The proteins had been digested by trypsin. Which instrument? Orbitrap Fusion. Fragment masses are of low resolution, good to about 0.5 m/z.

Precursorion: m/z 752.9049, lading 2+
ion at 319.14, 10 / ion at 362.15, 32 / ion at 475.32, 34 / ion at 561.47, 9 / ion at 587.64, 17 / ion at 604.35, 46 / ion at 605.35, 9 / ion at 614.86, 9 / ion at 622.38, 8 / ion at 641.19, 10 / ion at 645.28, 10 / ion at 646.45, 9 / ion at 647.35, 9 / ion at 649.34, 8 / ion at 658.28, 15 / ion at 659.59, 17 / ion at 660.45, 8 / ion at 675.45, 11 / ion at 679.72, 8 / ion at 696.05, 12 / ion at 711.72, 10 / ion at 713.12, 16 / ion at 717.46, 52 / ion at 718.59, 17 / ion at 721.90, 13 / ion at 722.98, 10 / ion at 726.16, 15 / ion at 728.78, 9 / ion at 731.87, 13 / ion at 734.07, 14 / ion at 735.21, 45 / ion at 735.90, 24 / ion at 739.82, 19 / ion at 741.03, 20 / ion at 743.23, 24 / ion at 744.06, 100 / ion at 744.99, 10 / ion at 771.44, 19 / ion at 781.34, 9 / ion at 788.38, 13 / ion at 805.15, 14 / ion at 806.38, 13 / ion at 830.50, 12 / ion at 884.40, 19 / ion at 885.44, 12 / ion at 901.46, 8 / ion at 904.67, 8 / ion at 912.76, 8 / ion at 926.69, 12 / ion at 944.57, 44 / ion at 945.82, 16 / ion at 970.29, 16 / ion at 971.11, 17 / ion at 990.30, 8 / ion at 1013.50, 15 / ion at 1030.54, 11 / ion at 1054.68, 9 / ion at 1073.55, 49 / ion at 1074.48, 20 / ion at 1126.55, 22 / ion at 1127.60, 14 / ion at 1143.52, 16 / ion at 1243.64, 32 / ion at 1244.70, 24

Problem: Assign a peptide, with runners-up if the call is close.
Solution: FNGLENLLEITNK (confident)

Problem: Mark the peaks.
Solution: 319.14: b3, 362.15: y3, 475.32: y4, 604.35: y5, 605.35: y5 M+1, 622.38: y11++, 658.28: b6-NH3, 675.45: b6, 679.72: y12++, 717.46: y6, 718.59: y6 M+1, 744.06: prec-H2O++, 771.44: b7-NH3, 788.38: b7, 830.50: y7, 884.40: b8-NH3, 885.44: b8-NH3 M+1, 901.46: b8, 944.57: y8, 1013.50: b9-NH3, 1030.54: b9, 1073.55: y9, 1074.48: y9 M+1, 1126.55: b10-NH3, 1127.60: b10-NH3 M+1, 1143.52: b10, 1243.64: y11

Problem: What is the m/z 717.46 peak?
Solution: The annotation at m/z 717.46 is y6, which stands for the last 6 residues (LEITNK), charge 1+.

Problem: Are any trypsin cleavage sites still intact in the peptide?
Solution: Count: 0.